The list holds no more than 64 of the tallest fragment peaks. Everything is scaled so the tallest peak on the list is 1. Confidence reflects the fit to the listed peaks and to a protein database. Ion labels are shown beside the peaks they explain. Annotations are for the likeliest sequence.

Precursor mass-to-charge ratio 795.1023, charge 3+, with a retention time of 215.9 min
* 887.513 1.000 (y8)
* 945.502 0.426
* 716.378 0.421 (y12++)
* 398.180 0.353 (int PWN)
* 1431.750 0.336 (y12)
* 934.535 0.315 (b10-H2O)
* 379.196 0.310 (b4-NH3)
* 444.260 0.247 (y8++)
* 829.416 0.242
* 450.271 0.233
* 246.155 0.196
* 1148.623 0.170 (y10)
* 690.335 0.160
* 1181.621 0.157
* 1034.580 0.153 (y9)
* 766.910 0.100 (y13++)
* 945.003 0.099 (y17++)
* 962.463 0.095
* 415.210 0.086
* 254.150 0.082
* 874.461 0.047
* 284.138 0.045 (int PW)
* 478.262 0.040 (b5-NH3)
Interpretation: QPIGVTAAITPWNFPAAMITRK (90%)
Error: -1.3 ppm
Matched intensity: 68%
Bond coverage: 6 of 21
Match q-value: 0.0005
Taxon: Pseudomonas putida
Neutral mass: 2382.285 Da

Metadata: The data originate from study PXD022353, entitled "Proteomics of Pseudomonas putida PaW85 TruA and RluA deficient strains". The biological material was derived from Pseudomonas putida KT2440. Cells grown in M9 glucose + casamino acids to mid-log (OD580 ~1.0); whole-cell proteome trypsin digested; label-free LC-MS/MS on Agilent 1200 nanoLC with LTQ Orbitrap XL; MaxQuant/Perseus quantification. Recorded for this sample: strain: PaW85 (KT2440 isogenic); material: whole cells; genotype: wild type; medium: M9 glucose + casamino acids; time: mid-log phase. Enzymatic digestion was performed using trypsin. The peptides were measured on LTQ Orbitrap XL.